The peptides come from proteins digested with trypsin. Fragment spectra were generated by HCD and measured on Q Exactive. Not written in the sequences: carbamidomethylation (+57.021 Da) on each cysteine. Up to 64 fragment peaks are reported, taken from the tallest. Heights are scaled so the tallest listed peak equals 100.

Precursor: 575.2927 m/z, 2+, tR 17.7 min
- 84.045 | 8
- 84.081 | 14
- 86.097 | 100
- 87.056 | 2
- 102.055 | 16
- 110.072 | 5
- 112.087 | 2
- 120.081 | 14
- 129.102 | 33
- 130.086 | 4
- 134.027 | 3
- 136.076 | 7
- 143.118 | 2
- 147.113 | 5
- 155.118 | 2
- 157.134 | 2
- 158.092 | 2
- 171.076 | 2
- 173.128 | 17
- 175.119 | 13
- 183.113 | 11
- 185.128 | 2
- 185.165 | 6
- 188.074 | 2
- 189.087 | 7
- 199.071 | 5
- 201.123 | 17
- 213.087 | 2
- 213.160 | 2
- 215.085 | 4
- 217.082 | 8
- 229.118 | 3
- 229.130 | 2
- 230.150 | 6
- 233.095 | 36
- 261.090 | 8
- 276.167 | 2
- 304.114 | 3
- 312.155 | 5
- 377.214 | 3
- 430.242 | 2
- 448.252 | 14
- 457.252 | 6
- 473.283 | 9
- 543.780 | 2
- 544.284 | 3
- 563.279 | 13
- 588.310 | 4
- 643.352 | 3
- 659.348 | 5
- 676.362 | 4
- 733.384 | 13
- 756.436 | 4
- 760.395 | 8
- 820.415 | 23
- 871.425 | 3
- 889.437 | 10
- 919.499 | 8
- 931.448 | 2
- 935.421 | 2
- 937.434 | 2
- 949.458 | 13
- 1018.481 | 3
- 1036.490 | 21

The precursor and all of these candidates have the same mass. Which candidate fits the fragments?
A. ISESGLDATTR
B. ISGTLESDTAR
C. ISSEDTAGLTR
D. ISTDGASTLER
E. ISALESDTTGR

A, sequence ISESGLDATTR. Matched b and y ions stand at 11 for A, 4 for B, 6 for C, 6 for D and 4 for E.

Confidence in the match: 99%
Peak identities:
mz,ion
84.05,E-18 immonium
86.10,L/I immonium
102.06,E immonium
112.09,R-17 immonium
158.09,y1-17
173.13,a2
175.12,y1
183.11,b2-18
189.09,internal SE-28
199.07,internal SE-18
201.12,b2
217.08,internal SE
229.12,internal LD
276.17,y2
304.11,internal SES
312.16,b3-18
377.21,y3
430.24,y4-18
448.25,y4
563.28,y5
676.36,y6
733.38,y7
820.42,y8
931.45,y9-18
949.46,y9
1018.48,y10-18
1036.49,y10